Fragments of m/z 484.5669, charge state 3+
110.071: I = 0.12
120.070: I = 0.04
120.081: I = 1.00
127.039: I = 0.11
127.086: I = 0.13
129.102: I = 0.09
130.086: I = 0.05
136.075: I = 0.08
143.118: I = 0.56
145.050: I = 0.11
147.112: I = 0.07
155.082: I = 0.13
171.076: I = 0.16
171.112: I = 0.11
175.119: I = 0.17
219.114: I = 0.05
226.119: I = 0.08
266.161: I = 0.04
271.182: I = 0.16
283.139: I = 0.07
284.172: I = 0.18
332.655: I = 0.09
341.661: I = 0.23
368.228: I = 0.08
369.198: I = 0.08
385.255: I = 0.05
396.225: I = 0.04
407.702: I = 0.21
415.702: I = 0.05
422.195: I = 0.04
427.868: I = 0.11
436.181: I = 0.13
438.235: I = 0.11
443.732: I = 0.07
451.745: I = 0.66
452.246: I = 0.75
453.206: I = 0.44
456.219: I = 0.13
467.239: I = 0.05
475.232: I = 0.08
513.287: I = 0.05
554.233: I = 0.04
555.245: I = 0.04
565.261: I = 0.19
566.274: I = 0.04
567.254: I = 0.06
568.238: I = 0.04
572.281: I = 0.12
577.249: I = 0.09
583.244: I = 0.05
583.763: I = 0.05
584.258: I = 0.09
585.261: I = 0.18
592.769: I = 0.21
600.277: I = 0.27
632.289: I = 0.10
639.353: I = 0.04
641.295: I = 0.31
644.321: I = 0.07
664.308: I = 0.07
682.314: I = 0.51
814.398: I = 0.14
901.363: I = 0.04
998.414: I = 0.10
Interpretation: GLPPGSNFPEGDHK - high
Modifications: none
Chemical formula: C64H94N18O21
Precursor mass error: -3.6 ppm
Share of listed intensity explained: 54%
Neutral mass: 1450.679 Da
What each peak is:
imm. H: 110.071
imm. F: 120.081
int PG-CO: 127.086
y1-H2O: 129.102
y1-NH3: 130.086
a2: 143.118
y1: 147.112
int PG: 155.082
b2: 171.112
y2-H2O: 266.161
y2: 284.172
y6-H2O(2+): 332.655
y6(2+): 341.661
y12(3+): 427.868
int PPGSN: 453.206
y4: 456.219
y5-H2O: 567.254
y5-NH3: 568.238
y11-H2O(2+): 583.763
y11-NH3(2+): 584.258
y5: 585.261
y11(2+): 592.769
int PPGSNF: 600.277
y12-H2O(2+): 632.289
y12(2+): 641.295
y6-H2O: 664.308
y6: 682.314

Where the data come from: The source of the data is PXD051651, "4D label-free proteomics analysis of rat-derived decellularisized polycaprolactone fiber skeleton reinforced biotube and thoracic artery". The sample originates from Rattus norvegicus. Sample details: material: decellularized polycaprolactone fiber reinforced biotube. The peptides come from proteins digested with trypsin. Mass spectrometer: Orbitrap Fusion. Fragmentation method: HCD.